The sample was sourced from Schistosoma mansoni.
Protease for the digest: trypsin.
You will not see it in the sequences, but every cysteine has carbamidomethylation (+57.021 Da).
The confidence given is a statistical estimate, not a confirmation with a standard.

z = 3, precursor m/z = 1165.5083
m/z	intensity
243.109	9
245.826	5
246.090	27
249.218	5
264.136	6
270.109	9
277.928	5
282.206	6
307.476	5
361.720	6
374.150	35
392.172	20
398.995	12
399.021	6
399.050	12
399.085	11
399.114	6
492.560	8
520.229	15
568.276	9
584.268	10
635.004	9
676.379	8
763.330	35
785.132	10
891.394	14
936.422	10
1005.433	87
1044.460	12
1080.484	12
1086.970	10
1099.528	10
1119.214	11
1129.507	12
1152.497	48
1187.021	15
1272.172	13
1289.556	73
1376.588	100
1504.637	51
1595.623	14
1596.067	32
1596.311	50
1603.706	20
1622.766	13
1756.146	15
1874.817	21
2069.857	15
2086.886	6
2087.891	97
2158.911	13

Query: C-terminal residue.
It is arginine (R).

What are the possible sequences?
MNQYDATNALDVAPDGSQVQSHFNQGWQGCR [very strong, 99%]

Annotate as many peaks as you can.
ion	m/z
int NQ	243.11
b2	246.09
int PDG	270.11
b3	374.15
y3	392.17
y4	520.23
int PDGSQV	584.27
y6	763.33
y7	891.39
y8	1005.43
y18²⁺	1044.46
y20²⁺	1129.51
y9	1152.50
y21²⁺	1187.02
y10	1289.56
y11	1376.59
y12	1504.64
y13	1603.71
b18-NH3	1874.82
y18	2087.89
y19	2158.91